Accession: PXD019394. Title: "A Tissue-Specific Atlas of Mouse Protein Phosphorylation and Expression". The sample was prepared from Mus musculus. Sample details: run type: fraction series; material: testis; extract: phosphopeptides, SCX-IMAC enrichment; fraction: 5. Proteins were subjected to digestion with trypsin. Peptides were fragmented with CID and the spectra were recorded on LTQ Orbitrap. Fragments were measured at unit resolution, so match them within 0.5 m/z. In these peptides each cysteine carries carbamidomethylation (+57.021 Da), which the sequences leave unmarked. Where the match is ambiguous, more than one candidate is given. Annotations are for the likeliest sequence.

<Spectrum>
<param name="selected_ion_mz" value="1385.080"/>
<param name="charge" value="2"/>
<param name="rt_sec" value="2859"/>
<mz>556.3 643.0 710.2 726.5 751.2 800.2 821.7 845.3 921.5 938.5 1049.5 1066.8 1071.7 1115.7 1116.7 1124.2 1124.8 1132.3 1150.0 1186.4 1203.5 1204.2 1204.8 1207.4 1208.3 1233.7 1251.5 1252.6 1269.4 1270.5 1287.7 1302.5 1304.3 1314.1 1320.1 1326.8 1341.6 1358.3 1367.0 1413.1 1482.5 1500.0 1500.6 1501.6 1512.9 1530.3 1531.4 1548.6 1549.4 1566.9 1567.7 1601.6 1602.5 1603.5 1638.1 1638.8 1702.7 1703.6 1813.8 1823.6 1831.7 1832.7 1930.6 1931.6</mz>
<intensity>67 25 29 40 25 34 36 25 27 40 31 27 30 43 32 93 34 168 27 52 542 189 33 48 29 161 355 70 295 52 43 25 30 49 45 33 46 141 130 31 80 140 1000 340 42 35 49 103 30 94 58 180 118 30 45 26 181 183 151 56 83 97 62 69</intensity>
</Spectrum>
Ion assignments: y5 = 556.3; y7 +ED = 800.2; y10 +GQF = 1132.3; y11 +A = 1203.5; y12 +V = 1302.5; y14 +PT = 1500.6; y15 +T = 1601.6; y16 +T = 1702.7; y17 +E = 1831.7; b6 = 710.2; b8 +EV = 938.5; b11 +ETT = 1269.4; b14 +PTV = 1566.9; y11-NH3 = 1186.4; y14-H2O = 1482.5; y17-H2O = 1813.8; b9-H2O = 1049.5; b11-H2O = 1251.5; b14-H2O = 1548.6; b11 isotope = 1270.5; y14 isotope = 1501.6; y15 isotope = 1602.5; y16 isotope = 1703.6; y17 isotope = 1832.7
Proposed sequence: NYEDGMEVETTPTVAGQFEDADVDH - 0.99
Calculated mass: 2768.1395 Da
Matched intensity: 66%
Protein match: Methylosome subunit pICln (Clns1a, Q61189)
Residues: 212-236
Residues the ladder does not order: N1-M6, E7-V8, P12-T13, G16-F18, E19-D20, A21-H25